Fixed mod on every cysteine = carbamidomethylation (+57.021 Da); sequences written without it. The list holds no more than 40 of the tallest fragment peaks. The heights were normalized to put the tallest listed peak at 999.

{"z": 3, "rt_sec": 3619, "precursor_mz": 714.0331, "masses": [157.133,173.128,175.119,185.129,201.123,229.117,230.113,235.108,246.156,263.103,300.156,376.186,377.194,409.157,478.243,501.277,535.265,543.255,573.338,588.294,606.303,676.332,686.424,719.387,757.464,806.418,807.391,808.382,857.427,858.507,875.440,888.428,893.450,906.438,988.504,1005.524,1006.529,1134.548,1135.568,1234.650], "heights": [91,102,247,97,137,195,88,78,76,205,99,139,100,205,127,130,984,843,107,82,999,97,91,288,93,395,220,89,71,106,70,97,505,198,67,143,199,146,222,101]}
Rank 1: FDLATQMVVELSSLAGTMAR
Match probability: 99%
Close rivals: none in contention
Mods: none
Elemental formula: C92H154N24O30S2
Error: +3.3 ppm
Bonds covered: 15 of 19
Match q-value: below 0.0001
From protein: Multifunctional fusion protein (glyQS, Q0RP65)
Organism: Frankia alni
Observed mass: 2139.077 Da
Residues the ladder does not order: F1-D2, A4-Q6, M7-V8
Assignments: internal-LA-CO (157.13); internal-LS-CO (173.13); y1 (175.12); internal-LA (185.13); internal-LS (201.12); internal-DL (229.12); internal-TQ (230.11); a2 (235.11); y2 (246.16); b2 (263.10); internal-DLA (300.16); b3 (376.19); y3 (377.19); y4 (478.24); y5 (535.27); y6-H2O (588.29); y6 (606.30); b6 (676.33); y7 (719.39); y8 (806.42); y9-H2O (875.44); b8-H2O (888.43); y9 (893.45); b8 (906.44); y10 (1006.53); b10 (1134.55); y11 (1135.57); y12 (1234.65)

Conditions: Sample species: Frankia alni ACN14a. Sample conditions: strain: ACN14a. Protein cleavage by trypsin. Which instrument? Q Exactive.